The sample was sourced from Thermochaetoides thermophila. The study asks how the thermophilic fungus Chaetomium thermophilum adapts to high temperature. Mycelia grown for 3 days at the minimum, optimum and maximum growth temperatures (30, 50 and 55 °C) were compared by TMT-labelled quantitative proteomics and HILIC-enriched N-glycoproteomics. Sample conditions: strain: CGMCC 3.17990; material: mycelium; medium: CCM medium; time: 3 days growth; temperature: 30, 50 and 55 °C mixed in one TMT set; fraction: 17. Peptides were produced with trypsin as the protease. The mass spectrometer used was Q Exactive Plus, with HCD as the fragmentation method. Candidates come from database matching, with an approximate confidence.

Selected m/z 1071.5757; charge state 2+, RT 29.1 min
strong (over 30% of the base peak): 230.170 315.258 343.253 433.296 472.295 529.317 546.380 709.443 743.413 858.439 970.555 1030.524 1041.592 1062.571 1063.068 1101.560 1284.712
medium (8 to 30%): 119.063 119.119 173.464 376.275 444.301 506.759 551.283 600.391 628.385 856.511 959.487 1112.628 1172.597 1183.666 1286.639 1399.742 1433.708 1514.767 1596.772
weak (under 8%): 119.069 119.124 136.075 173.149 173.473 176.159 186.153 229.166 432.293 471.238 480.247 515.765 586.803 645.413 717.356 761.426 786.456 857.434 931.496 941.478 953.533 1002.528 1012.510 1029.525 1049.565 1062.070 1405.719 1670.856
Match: [TMT6plex]-IEGVDDTAAANFYLGK[TMT6plex]
Est. probability: 99%
Other candidates: nothing close
Elemental formula: C91[13C]8H154N20[15N]2O30 | Explained intensity: 89% | Bond coverage: 15 of 15 | Taxon: Chaetomium thermophilum | Stretches of unproven order: none
Explained peaks:
Y immonium	136.075
tag ion	230.170
a1+	315.258
b1+	343.253
y1+	376.275
y2+	433.296
a2+	444.301
b2+	472.295
b3+	529.317
y3+	546.380
a4+	600.391
b4+	628.385
y4+	709.443
b5+	743.413
y5+	856.511
b6+	858.439
a7+	931.496
b7-H2O+	941.478
y6-NH3+	953.533
b7+	959.487
y6+	970.555
a8+	1002.528
b8-H2O+	1012.510
b8+	1030.524
y7+	1041.592
parent-H2O++	1062.571
parent-NH3++	1063.068
b9+	1101.560
y8+	1112.628
b10+	1172.597
y9+	1183.666
y10+	1284.712
b11+	1286.639
y11+	1399.742
a12+	1405.719
b12+	1433.708
y12+	1514.767
b13+	1596.772
y14+	1670.856